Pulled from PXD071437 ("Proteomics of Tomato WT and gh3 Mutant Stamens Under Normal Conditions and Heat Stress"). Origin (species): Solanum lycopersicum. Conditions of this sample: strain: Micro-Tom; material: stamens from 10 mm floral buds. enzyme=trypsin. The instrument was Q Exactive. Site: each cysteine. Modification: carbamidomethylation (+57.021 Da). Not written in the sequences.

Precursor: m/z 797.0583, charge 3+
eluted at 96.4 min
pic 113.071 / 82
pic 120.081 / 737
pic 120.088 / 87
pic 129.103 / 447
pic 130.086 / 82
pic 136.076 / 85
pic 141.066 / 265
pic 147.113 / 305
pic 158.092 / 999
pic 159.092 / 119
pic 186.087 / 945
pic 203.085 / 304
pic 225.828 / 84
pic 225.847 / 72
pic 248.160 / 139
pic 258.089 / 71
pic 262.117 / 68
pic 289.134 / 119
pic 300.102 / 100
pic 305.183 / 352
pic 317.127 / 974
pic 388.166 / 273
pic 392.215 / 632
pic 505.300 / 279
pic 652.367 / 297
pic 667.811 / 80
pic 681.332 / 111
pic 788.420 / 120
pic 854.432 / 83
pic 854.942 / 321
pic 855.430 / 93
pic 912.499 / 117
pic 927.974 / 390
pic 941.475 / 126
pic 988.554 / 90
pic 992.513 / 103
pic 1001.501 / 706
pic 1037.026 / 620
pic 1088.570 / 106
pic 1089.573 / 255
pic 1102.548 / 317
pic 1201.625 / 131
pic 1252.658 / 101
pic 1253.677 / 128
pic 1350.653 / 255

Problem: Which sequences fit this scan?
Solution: NAMAFFDPSRPQDFIFISGTK
P(correct): 0.99
Not ruled out: n/a

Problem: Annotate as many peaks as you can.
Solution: 120.081 -> immonium F | 129.103 -> y1-H2O | 130.086 -> y1-NH3 | 147.113 -> y1 | 158.092 -> a2 | 186.087 -> b2 | 203.085 -> internal AM | 248.160 -> y2 | 289.134 -> a3 | 300.102 -> b3-NH3 | 305.183 -> y3 | 317.127 -> b3 | 388.166 -> b4 | 392.215 -> y4 | 505.300 -> y5 | 652.367 -> y6 | 681.332 -> internal PSRPQD | 788.420 -> y14-NH3^2 | 854.432 -> y15^2 | 927.974 -> y16^2 | 992.513 -> y17-H2O^2 | 1001.501 -> y17^2 | 1037.026 -> y18^2 | 1102.548 -> y19^2 | 1252.658 -> y11